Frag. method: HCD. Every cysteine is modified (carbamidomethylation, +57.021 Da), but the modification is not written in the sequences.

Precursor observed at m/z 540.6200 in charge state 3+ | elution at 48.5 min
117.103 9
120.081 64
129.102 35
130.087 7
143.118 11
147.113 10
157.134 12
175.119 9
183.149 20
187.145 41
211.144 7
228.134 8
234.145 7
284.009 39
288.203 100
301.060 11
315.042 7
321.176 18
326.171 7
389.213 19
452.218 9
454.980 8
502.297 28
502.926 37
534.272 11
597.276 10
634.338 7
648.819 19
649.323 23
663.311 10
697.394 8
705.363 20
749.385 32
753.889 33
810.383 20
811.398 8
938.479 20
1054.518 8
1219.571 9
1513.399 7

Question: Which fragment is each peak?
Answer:
175.119: y1
288.203: y2
534.272: y4
663.311: y5
810.383: y6
938.479: y7
648.819: y10²⁺
705.363: y11²⁺
753.889: y12²⁺
502.926: y12³⁺
211.144: b2
183.149: a2
326.171: internal PLD
697.394: internal PLDKDK
120.081: immonium F
649.323: y10²⁺ 13C

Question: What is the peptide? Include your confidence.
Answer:
1. LPLDKDKFEMDLR [almost certain]